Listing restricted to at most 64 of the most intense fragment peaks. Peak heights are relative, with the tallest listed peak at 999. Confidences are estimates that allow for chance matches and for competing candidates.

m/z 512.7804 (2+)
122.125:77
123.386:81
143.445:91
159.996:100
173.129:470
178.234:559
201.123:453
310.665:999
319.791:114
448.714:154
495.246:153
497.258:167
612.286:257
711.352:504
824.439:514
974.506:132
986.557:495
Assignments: 497.258 = y_4, 612.286 = y_5, 711.352 = y_6, 824.439 = y_7, 201.123 = b_2, 173.129 = a_2
Call: TVLVDGHQR
Probability: 99%
Close rivals: nothing close
Modifications: none
Chemical formula: C43H73N15O14
Explained intensity: 44%
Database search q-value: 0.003

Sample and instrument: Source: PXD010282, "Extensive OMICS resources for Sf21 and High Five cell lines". Organisms in this study: Spodoptera frugiperda and Trichoplusia ni. Cleaved with trypsin. The software merged each recognised isotope cluster into one peak at charge 1.